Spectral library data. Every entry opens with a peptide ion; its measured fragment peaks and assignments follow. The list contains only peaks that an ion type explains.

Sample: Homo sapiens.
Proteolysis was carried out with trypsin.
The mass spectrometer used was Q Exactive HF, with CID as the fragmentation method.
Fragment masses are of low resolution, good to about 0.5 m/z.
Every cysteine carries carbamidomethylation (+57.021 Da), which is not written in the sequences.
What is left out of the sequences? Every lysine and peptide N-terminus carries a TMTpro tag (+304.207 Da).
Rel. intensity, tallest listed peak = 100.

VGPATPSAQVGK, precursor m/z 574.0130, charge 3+
451.3  9 y1 | 452.2  1 y1 M+1 | 484.4  7 b8-H2O++ | 493.4  3 b8++ | 495.9  10 y7++ |
508.4  60 y2 | 509.4  10 y2 M+1 | 546.5  2 y8++ | 557.3  11 b9++ | 598.0  4 b10-H2O++ |
607.0  100 b10++ | 629.4  2 b4 | 635.5  7 b11++ | 730.4  18 b5 | 731.4  5 b5 M+1 |
735.5  3 y4 | 985.5  2 b8 | 986.5  2 b8 M+1
Reliability: very strong